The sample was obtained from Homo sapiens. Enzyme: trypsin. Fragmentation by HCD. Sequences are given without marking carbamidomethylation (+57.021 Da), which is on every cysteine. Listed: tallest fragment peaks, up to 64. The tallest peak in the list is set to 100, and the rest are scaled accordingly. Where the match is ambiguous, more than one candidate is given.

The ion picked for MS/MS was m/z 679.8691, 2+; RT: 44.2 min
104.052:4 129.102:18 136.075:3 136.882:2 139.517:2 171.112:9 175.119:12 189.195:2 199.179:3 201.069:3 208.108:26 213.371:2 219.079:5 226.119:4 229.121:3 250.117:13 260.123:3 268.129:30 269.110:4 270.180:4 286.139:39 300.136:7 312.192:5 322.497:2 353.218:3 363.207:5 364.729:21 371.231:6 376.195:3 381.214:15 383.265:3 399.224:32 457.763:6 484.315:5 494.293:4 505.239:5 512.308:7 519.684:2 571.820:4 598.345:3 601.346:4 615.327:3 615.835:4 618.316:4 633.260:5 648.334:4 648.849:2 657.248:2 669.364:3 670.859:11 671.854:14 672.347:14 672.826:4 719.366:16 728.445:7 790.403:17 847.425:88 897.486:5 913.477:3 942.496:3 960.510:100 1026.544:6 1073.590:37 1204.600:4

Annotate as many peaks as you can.
mz,ion
171.112,int. LG
175.119,y1
268.129,b2-H2O
269.110,b2-NH3
286.139,b2
371.231,a3
376.195,y3
381.214,b3-H2O
399.224,b3
484.315,a4
494.293,b4-H2O
505.239,y4
512.308,b4
601.346,y11^2+
618.316,y5
670.859,precursor-H2O^2+
719.366,y6
790.403,y7
847.425,y8
942.496,y9-H2O
960.510,y9
1073.590,y10

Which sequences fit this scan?
[Acetyl]-DKILGATIENSR, very strong, 99%

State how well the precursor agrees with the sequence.
Error in ppm: +2.6 (calculated m/z 679.8673).

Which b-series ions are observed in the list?
b2, b3 and b4.